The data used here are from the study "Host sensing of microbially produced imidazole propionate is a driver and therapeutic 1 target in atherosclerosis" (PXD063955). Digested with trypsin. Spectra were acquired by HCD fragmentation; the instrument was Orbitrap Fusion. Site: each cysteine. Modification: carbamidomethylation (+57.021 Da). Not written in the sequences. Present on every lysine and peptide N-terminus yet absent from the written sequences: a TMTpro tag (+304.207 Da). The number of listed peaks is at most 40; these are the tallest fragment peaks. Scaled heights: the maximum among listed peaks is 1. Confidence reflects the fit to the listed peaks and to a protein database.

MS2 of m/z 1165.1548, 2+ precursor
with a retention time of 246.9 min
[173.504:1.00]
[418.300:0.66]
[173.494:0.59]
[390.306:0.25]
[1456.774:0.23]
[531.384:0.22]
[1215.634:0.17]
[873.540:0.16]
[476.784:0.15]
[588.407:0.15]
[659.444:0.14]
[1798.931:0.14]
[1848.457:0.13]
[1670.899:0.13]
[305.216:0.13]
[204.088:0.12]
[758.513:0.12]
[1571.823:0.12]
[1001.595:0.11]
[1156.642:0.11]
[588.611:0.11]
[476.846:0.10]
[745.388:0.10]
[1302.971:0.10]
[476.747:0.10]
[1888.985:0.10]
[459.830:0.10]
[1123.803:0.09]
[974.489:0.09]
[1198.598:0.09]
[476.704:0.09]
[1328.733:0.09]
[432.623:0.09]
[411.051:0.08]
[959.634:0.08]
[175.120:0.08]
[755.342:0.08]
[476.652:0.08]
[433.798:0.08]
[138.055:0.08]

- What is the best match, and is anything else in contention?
  IIGAVDQIQLTQAQLEER
Conf.: very high, 99%

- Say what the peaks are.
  {"b(1)": 418.300, "a(1)": 390.306, "y(12)": 1456.774, "b(2)": 531.384, "y(10)": 1215.634, "b(6)": 873.540, "b(3)": 588.407, "b(4)": 659.444, "y(16)": 1798.931, "y(14)": 1670.899, "whole tag": 305.216, "b(5)": 758.513, "y(13)": 1571.823, "b(7)": 1001.595, "precursor-NH3 2+": 1156.642, "y(6)": 745.388, "y(8)": 974.489, "y(10)-NH3": 1198.598, "y(11)": 1328.733, "y(1)": 175.120}